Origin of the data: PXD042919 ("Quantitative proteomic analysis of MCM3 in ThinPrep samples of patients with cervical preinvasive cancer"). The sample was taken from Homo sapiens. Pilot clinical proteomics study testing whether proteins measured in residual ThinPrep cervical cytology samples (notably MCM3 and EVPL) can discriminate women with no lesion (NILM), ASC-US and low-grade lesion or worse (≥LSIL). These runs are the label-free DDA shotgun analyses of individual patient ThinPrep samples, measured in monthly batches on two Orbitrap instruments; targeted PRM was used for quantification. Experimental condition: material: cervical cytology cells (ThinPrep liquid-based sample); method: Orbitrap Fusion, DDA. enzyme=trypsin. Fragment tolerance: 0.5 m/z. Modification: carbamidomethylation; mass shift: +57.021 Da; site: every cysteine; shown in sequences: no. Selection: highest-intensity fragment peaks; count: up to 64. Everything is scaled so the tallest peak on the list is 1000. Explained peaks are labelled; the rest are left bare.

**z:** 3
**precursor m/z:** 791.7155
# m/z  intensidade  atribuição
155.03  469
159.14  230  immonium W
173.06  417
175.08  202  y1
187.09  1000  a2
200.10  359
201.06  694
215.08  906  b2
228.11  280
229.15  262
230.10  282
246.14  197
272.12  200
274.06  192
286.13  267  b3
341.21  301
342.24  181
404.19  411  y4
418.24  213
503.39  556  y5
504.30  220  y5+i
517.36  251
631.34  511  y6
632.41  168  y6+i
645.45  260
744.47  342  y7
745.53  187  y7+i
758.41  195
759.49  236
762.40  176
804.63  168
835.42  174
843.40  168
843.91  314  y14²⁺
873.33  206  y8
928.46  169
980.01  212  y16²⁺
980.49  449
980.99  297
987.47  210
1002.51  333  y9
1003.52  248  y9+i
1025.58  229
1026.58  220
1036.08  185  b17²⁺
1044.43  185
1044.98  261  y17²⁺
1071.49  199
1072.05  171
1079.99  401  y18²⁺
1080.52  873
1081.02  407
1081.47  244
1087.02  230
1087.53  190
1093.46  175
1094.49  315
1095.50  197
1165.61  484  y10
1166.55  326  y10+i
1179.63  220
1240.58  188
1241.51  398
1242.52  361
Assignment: AE(+14.02)AESWYQTKYEELQVTAGR [0.55]; or AEAE(+14.02)SWYQTKYEELQVTAGR [0.30]
Neutral mass: 2372.125 Da